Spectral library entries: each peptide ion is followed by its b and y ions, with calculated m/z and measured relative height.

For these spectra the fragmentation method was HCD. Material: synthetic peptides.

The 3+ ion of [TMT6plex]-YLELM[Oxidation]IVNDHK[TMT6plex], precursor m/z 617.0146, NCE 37
[1336.70:2.0] (b9+)
[1107.63:2.0] (b7+)
[1008.56:12.0] (b6+)
[954.56:6.0] (y6+)
[895.48:58.0] (b5+)
[841.47:24.0] (y5+)
[748.44:100.0] (b4+)
[742.40:65.0] (y4+)
[728.91:1.0] (y10++)
[635.36:81.0] (b3+)
[628.36:25.0] (y3+)
[551.30:2.0] (y7++)
[513.33:84.0] (y2+)
[506.32:17.0] (b2+)
[477.78:4.0] (y6++)
[421.24:17.0] (y5++)
[393.23:12.0] (b1+)
[376.28:66.0] (y1+)
[371.71:23.0] (y4++)
[314.68:13.0] (y3++)
[257.17:35.0] (y2++)

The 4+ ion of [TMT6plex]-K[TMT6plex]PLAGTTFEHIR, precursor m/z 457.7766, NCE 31
[802.42:15.0] (y6+)
[701.37:38.0] (y5+)
[637.90:24.0] (b8++)
[621.34:7.0] (y11++)
[587.43:6.0] (b1+)
[564.36:100.0] (b7++)
[554.30:71.0] (y4+)
[513.84:81.0] (b6++)
[463.32:58.0] (b5++)
[434.80:27.0] (b4++)
[425.26:67.0] (y3+)
[401.71:15.0] (y6++)
[399.29:25.0] (b3++)
[351.19:21.0] (y5++)
[294.22:23.0] (b1++)
[288.20:21.0] (y2+)
[277.66:8.0] (y4++)
[213.13:30.0] (y3++)
[175.12:15.0] (y1+)

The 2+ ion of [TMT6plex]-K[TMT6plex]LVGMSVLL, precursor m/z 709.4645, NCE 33
[1173.74:5.0] (b7+)
[1074.67:5.0] (b6+)
[987.64:2.0] (b5+)
[856.60:1.0] (b4+)
[799.58:3.0] (b3+)
[643.92:76.0] (b8++)
[587.38:100.0] (b7++)
[537.84:66.0] (b6++)
[494.32:12.0] (b5++)
[428.80:3.0] (b4++)
[245.19:10.0] (y2+)

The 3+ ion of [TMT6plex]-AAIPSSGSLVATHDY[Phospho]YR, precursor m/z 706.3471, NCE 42
[1104.45:5.0] (y8+)
[1013.58:3.0] (b9+)
[1005.38:12.0] (y7+)
[934.35:8.0] (y6+)
[900.50:16.0] (b8+)
[833.30:9.0] (y5+)
[813.47:6.0] (b7+)
[756.45:3.0] (b6+)
[696.24:17.0] (y4+)
[669.41:9.0] (b5+)
[581.21:17.0] (y3+)
[503.19:2.0] (y7++)
[485.33:100.0] (b3+)
[467.68:4.0] (y6++)
[417.15:15.0] (y5++)
[372.24:47.0] (b2+)
[338.18:3.0] (y2+)
[301.21:10.0] (b1+)
[175.12:11.0] (y1+)

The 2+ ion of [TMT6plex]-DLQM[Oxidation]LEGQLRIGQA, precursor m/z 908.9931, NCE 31
[975.50:16.7] (b6+)
[971.53:33.3] (y9+)
[842.48:100.0] (y8+)
[586.34:33.3] (b3+)
[458.28:33.3] (b2+)
[345.20:83.3] (b1+)

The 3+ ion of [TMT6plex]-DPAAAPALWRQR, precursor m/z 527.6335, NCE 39
[1122.61:7.0] (b9+)
[1068.61:5.0] (y9+)
[997.57:4.0] (y8+)
[936.54:3.0] (b8+)
[926.53:20.0] (y7+)
[829.48:6.0] (y6+)
[823.45:10.0] (b7+)
[758.44:4.0] (y5+)
[752.41:7.0] (b6+)
[703.89:3.0] (b11++)
[655.36:58.0] (b5+)
[645.36:6.0] (y4+)
[639.86:3.0] (b10++)
[618.85:68.0] (y11++)
[584.32:100.0] (b4+)
[570.33:5.0] (y10++)
[534.81:5.0] (y9++)
[513.29:79.0] (b3+)
[499.29:6.0] (y8++)
[463.77:22.0] (y7++)
[459.28:4.0] (y3+)
[442.25:39.0] (b2+)
[415.24:3.0] (y6++)
[379.72:3.0] (y5++)
[345.20:97.0] (b1+)
[323.18:1.0] (y4++)
[303.18:16.0] (y2+)
[175.12:46.0] (y1+)

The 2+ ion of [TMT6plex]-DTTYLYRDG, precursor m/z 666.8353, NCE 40
[988.47:46.0] (y8+)
[986.50:11.0] (b6+)
[887.43:9.0] (y7+)
[823.44:43.0] (b5+)
[786.38:9.0] (y6+)
[710.36:100.0] (b4+)
[623.31:7.0] (y5+)
[547.29:73.0] (b3+)
[510.23:12.0] (y4+)
[446.24:20.0] (b2+)
[347.17:13.0] (y3+)
[345.20:49.0] (b1+)
[191.07:6.0] (y2+)

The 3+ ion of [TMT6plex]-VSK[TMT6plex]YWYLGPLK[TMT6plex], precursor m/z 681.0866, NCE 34
[1285.73:3.0] (b6+)
[1105.66:4.0] (y7+)
[919.58:17.0] (y6+)
[857.01:17.0] (y10++)
[833.49:8.0] (b10++)
[813.49:5.0] (y9++)
[756.52:42.0] (y5+)
[728.42:57.0] (b8++)
[699.91:100.0] (b7++)
[643.43:54.0] (y4+)
[643.37:77.0] (b6++)
[586.41:39.0] (y3+)
[561.84:64.0] (b5++)
[489.36:10.0] (y2+)
[468.80:23.0] (b4++)
[416.27:3.0] (b2+)
[387.27:9.0] (b3++)
[376.28:43.0] (y1+)
[329.24:15.0] (b1+)
[322.22:2.0] (y4++)
[293.71:10.0] (y3++)

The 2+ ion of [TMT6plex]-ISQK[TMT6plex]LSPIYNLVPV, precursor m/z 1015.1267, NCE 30
[1815.11:1.0] (b12+)
[1716.05:1.0] (b11+)
[1325.86:1.0] (b8+)
[1115.72:4.0] (b6+)
[1028.69:2.0] (b5+)
[915.60:1.0] (b4+)
[908.06:53.0] (b12++)
[858.53:100.0] (b11++)
[801.98:88.0] (b10++)
[744.96:15.0] (b9++)
[663.43:14.0] (b8++)
[343.25:3.0] (b1+)
[314.21:2.0] (y3+)
[215.14:26.0] (y2+)

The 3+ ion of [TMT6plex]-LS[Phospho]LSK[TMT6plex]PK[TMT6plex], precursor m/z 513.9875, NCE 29
[623.34:2.0] (b3+)
[599.35:8.0] (y6++)
[534.32:56.0] (b5++)
[515.85:100.0] (y5++)
[510.25:18.0] (b2+)
[473.33:52.0] (y2+)
[459.31:37.0] (y4++)
[415.80:23.0] (y3++)
[376.28:9.0] (y1+)
[343.25:15.0] (b1+)

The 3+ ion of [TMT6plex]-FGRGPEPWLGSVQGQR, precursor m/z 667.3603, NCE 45
[1410.71:6.0] (y13+)
[1353.69:5.0] (y12+)
[1127.60:32.0] (y10+)
[1030.54:15.0] (y9+)
[873.48:8.0] (b6+)
[844.46:38.0] (y8+)
[731.38:58.0] (y7+)
[707.38:17.0] (b11++)
[674.36:13.0] (y6+)
[663.86:21.0] (b10++)
[635.35:16.0] (b9++)
[587.33:12.0] (y5+)
[578.81:21.0] (b8++)
[488.26:11.0] (y4+)
[485.77:16.0] (b7++)
[437.24:23.0] (b6++)
[434.26:14.0] (b2+)
[377.24:16.0] (b1+)
[372.72:3.0] (b5++)
[360.20:9.0] (y3+)
[324.19:3.0] (b4++)
[303.18:6.0] (y2+)
[295.68:14.0] (b3++)
[175.12:100.0] (y1+)

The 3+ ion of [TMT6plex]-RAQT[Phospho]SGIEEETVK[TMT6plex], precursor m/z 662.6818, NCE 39
[1220.66:5.0] (y9+)
[1133.63:3.0] (y8+)
[963.52:16.0] (y6+)
[834.48:20.0] (y5+)
[705.83:2.0] (b10++)
[705.43:28.0] (y4+)
[641.31:5.0] (b9++)
[585.37:5.0] (b3+)
[576.78:7.0] (b8++)
[576.39:48.0] (y3+)
[512.26:7.0] (b7++)
[475.34:42.0] (y2+)
[457.31:4.0] (b2+)
[455.72:6.0] (b6++)
[386.27:7.0] (b1+)
[376.28:100.0] (y1+)
[293.19:11.0] (b3++)
[229.16:4.0] (b2++)
[193.64:3.0] (b1++)

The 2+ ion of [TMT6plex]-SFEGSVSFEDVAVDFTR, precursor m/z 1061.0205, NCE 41
[1314.61:13.0] (b10+)
[923.47:22.0] (b7+)
[836.44:18.0] (b6+)
[807.44:48.0] (y7+)
[737.37:39.0] (b5+)
[708.37:13.0] (y6+)
[650.33:21.0] (b4+)
[593.31:36.0] (b3+)
[538.26:10.0] (y4+)
[464.27:21.0] (b2+)
[423.24:100.0] (y3+)
[317.20:49.0] (b1+)
[276.17:13.0] (y2+)
[175.12:66.0] (y1+)

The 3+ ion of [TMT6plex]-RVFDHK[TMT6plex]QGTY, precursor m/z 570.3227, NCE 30
[962.53:23.0] (y6+)
[825.47:3.0] (y5+)
[764.44:2.0] (b9++)
[747.44:4.0] (b4+)
[685.41:1.0] (b7++)
[621.38:5.0] (b6++)
[539.28:6.0] (y7++)
[481.77:3.0] (y6++)
[442.75:6.0] (b5++)
[374.22:100.0] (b4++)
[316.71:1.0] (b3++)
[182.08:3.0] (y1+)